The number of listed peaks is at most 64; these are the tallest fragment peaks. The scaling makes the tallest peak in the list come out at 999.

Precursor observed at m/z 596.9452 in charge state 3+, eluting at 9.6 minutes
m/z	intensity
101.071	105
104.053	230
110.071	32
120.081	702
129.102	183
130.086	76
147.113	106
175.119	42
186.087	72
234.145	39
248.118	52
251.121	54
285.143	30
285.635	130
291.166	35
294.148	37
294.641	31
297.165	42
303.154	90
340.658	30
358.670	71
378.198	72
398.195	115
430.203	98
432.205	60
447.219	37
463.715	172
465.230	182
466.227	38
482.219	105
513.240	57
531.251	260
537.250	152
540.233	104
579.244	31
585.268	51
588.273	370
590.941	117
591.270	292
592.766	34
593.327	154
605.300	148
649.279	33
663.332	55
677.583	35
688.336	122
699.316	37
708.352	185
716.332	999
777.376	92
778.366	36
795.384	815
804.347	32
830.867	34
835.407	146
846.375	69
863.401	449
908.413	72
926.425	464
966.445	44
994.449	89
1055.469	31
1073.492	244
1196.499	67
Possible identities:
1. RDASTGQFMSDKSSGSK, probability 99%
Modified residues: none
Monoisotopic mass: 1787.8108 Da
Protein: Uncharacterized protein (CXT95_01455, A0A2N8IXS5)
Protein positions: 45-61
Taxon: Akkermansia muciniphila
Order not fixed by the main ion series: R1-S4
Annotated peaks: 716.33 (b7) | 795.38 (y8) | 120.08 (imm. F) | 926.43 (y9) | 863.40 (b8) | 588.27 (b6) | 591.27 (p-17^3) | 531.25 (b5) | 1073.49 (y10) | 104.05 (imm. M) | 708.35 (y7) | 129.10 (y1-18) | 465.23 (y5) | 463.72 (y9^2) | 593.33 (y6) | 537.25 (y10^2) | 835.41 (a8) | 285.64 (b6-18^2) | 688.34 (a7) | 590.94 (p-18^3) | 398.20 (y8^2) | 147.11 (y1) | 101.07 (imm. Q) | 430.20 (b4) | 777.38 (y8-18) | 994.45 (b9) | 130.09 (y1-17) | 378.20 (y4) | 186.09 (GQ internal) | 908.41 (y9-18) | 358.67 (b7^2) | 846.38 (b8-17) | 1196.50 (b11) | 432.21 (b8^2) | 513.24 (b5-18) | 966.45 (a9) | 297.17 (y6^2) | 234.15 (y2) | 447.22 (y5-18) | 291.17 (y3) | 592.77 (y11-17^2) | 294.64 (b6^2)

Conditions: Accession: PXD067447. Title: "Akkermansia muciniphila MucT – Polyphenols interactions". The sample material stems from Akkermansia muciniphila ATCC BAA-835. Experimental condition: strain: MucT (ATCC BAA-835); material: cells; medium: basal medium; treatment: vehicle control; time: 21 h. The protease used was trypsin. Run on Orbitrap Exploris 480, fragmented with HCD.